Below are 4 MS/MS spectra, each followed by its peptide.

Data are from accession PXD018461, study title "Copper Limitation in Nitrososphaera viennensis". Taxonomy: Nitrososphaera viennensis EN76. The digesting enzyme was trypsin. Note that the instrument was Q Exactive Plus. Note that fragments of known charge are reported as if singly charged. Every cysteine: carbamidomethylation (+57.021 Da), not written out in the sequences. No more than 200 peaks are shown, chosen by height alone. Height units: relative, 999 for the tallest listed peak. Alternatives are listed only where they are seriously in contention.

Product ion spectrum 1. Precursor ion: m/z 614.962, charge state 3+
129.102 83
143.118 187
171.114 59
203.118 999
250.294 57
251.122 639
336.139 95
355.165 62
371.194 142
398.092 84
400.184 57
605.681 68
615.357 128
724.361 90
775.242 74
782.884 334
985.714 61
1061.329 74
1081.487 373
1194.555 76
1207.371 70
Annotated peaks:
mz,ion
143.118,internal GI-CO
171.114,internal GI
251.122,a2
336.139,b3
371.194,internal GIEA
724.361,y5
782.884,y13²⁺
1081.487,y8
1194.555,y9
Sequence: FMGIEALENNKEEYR, high
Share of listed intensity explained: 52% | Bonds covered: 5 of 14 | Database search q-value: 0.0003 | From protein: Uncharacterized protein (NVIE_028990, A0A060HPW6) | Neutral mass: 1841.864 Da | Residues the ladder does not order: F1-M2, I4-A6, E8-N10, K11-R15

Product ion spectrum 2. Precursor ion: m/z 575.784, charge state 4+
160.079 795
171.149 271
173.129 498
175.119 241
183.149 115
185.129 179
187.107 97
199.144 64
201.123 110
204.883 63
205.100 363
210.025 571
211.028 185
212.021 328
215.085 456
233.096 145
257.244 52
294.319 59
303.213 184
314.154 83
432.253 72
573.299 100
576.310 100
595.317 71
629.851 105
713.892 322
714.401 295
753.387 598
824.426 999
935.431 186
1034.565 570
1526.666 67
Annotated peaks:
mz,ion
171.149,internal VV-CO
173.129,internal TV-CO
175.119,y1
185.129,internal IA
199.144,internal VV
201.123,internal TV
205.100,a2
215.085,b2-H2O
233.096,b2
303.213,y2
314.154,b3-H2O
432.253,y3
595.317,y4
753.387,y6
824.426,y7
1034.565,y9
Sequence: MTVVDGNNCKFPIAGTYEKR, high
Share of listed intensity explained: 59% | Bonds covered: 8 of 19 | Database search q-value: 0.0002 | From protein: Uncharacterized protein (NVIE_004210, A0A060HCZ7) | Neutral mass: 2299.107 Da | Residues the ladder does not order: M1-T2, V3-F11, P12-I13, G15-T16

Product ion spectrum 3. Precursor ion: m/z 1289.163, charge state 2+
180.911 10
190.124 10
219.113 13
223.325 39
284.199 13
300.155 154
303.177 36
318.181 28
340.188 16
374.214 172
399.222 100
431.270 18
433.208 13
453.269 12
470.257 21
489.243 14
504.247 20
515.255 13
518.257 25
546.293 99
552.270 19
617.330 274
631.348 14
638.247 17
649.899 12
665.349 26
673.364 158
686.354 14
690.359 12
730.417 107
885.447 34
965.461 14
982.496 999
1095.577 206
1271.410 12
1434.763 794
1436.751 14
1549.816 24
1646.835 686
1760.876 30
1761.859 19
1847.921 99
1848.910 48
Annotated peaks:
mz,ion
219.113,internal FA
284.199,internal AIV
300.155,b3
303.177,y3
318.181,internal VFA
340.188,internal PEI
374.214,y4
399.222,b4
453.269,internal PEIL
489.243,y5
546.293,b5
552.270,internal PDPEI
617.330,b6
665.349,internal PDPEIL
673.364,y7
730.417,b7
885.447,y9
965.461,y10-NH3
982.496,y10
1095.577,y11
1434.763,y14
1646.835,y16
1760.876,y17
1847.921,y18
1848.910,y18+i
Sequence: DAIVFALSNPDPEILPPDALDAGAR, very high
Share of listed intensity explained: 93% | Bonds covered: 15 of 24 | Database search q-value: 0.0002 | From protein: NAD(P)-dependent malic enzyme (ytsJ, A0A060HL99) | Neutral mass: 2576.311 Da | Residues the ladder does not order: D1-I3, P10-D11, P12-I14, P17-D18, A19-L20, G23-R25

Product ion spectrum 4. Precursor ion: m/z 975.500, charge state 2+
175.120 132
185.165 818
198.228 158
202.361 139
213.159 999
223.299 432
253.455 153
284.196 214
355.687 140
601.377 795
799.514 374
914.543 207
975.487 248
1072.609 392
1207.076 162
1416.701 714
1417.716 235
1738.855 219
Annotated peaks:
mz,ion
175.120,y1
185.165,a2
213.159,b2
284.196,b3
601.377,y5
799.514,y7
914.543,y8
1072.609,y10
1416.701,y13
1417.716,y13+i
Sequence: VIASYDNDSADVVAQKVR, high
Share of listed intensity explained: 75% | Bonds covered: 8 of 17 | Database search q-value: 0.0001 | From protein: Succinate-semialdehyde dehydrogenase (gabD, A0A060HQR8) | Neutral mass: 1948.985 Da | Residues the ladder does not order: V1-I2, S4-Y5, D6-D8, S9-A10, A14-V17